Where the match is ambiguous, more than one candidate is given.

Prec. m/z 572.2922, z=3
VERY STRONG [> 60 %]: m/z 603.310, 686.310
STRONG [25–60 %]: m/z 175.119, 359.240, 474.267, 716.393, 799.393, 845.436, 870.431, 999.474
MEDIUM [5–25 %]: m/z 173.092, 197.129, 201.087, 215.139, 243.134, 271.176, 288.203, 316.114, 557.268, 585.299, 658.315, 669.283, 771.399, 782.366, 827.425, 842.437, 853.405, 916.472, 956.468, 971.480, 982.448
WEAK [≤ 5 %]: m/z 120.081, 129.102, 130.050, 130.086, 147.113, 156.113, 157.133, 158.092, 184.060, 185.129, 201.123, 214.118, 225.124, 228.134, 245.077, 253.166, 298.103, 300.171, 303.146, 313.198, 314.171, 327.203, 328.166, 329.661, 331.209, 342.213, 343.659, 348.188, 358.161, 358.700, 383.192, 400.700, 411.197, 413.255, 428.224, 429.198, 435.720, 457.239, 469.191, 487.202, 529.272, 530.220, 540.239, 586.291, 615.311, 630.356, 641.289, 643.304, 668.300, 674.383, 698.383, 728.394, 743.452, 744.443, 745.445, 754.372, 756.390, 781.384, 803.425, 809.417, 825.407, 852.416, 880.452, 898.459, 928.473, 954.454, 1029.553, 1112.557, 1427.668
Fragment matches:
| m/z | ion |
|---|---|
| 686.310 | b(5) |
| 603.310 | y(5) |
| 716.393 | y(6) |
| 799.393 | b(6) |
| 999.474 | b(8) |
| 474.267 | y(4) |
| 359.240 | y(3) |
| 845.436 | y(7) |
| 870.431 | b(7) |
| 175.119 | y(1) |
| 827.425 | y(7)-H2O |
| 916.472 | y(8) |
| 557.268 | b(4) |
| 771.399 | a(6) |
| 201.087 | int AE |
| 669.283 | b(5)-NH3 |
| 585.299 | y(5)-H2O |
| 215.139 | int EL-CO |
| 982.448 | b(8)-NH3 |
| 842.437 | a(7) |
| 971.480 | a(8) |
| 658.315 | a(5) |
| 243.134 | int EL |
| 288.203 | y(2) |
| 316.114 | int EDA |
| 782.366 | b(6)-NH3 |
| 173.092 | int AE-CO |
| 271.176 | y(2)-NH3 |
| 853.405 | b(7)-NH3 |
| 245.077 | int DE |
| 129.102 | a(1) |
| 185.129 | int LA |
| 358.161 | int LED |
| 429.198 | int LEDA |
| 158.092 | y(1)-NH3 |
| 540.239 | b(4)-NH3 |
| 225.124 | int EL-H2O |
| 428.224 | b(3) |
| 157.133 | int LA-CO |
| 668.300 | b(5)-H2O |
| 457.239 | y(4)-NH3 |
| 1112.557 | b(9) |
| 342.213 | y(3)-NH3 |
| 343.659 | b(5)++ |
| 313.198 | b(2) |
| 898.459 | y(8)-H2O |
| 529.272 | a(4) |
| 781.384 | b(6)-H2O |
| 530.220 | int RDEE |
| 1427.668 | b(12) |
| 411.197 | b(3)-NH3 |
| 1029.553 | y(9) |
| 358.700 | y(6)++ |
| 435.720 | b(7)++ |
| 852.416 | b(7)-H2O |
| 487.202 | int DEEL |
| 298.103 | int EDA-H2O |
| 314.171 | int ELA |
| 698.383 | y(6)-H2O |
Proposed peptide: [+43.0058]-LRDEELAELEDALR (99%)
PTMs: carbamylation on the N-terminus
Chemical formula: C71H119N21O28
Error: +0.8 ppm
Explained intensity: 88%
Bond coverage: 12 of 13
From protein: Tumor necrosis factor receptor type 1-associated DEATH domain protein (TRADD, Q15628)
Protein positions: 147-160
Order not shown by the fragments: L1-R2

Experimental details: This one is from Homo sapiens. Recorded for this sample: clinical group: histologically normal; time: adult; material: CD4+ T cells; extract: basic reversed-phase peptide fractionation; method: basic reversed-phase fractionation, LTQ Orbitrap Elite; fraction: 19. For digestion, trypsin was used. Fragment ions were generated by HCD.